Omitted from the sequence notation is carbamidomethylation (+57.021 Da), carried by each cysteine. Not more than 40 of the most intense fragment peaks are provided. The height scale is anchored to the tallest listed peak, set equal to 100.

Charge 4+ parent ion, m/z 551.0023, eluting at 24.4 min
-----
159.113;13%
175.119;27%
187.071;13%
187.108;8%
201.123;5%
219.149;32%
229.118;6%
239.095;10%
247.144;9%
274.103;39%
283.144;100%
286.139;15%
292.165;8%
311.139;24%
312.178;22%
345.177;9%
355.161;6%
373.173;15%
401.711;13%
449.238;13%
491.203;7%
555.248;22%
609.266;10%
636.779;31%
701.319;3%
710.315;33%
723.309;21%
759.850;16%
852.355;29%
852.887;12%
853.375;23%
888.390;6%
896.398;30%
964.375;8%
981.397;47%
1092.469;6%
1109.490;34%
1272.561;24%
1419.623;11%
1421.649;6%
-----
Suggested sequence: YFVSGEVFYKEENCHHR (confidence 99%)
Chemical formula: C99H137N27O29S | Bonds covered: 14 of 16 | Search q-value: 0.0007 | Order taken from the database: Y1-F2, G5-E6
Identified fragments:
-----
159.113;13% int. VS-CO
175.119;27% y1
187.071;13% int. GE
187.108;8% int. VS
201.123;5% int. EV-CO
219.149;32% int. FV-CO
229.118;6% int. EV
239.095;10% ?
247.144;9% int. FV
274.103;39% int. SGE
283.144;100% a2
286.139;15% int. GEV
292.165;8% int. YK
311.139;24% b2
312.178;22% y2
345.177;9% ?
355.161;6% ?
373.173;15% int. VSGE
401.711;13% ?
449.238;13% y3
491.203;7% y7++
555.248;22% y8++
609.266;10% y4
636.779;31% y9++
701.319;3% ?
710.315;33% y10++
723.309;21% y5
759.850;16% y11++
852.355;29% y6
852.887;12% y13++
853.375;23% ?
888.390;6% ?
896.398;30% y14++
964.375;8% y7-NH3
981.397;47% y7
1092.469;6% y8-NH3
1109.490;34% y8
1272.561;24% y9
1419.623;11% y10
1421.649;6% ?
-----

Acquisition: The sample comes from Salmo salar. Recorded for this sample: material: skin mucus; time: 7 weeks of feeding. For digestion, trypsin was used. Measured on Q Exactive (HCD).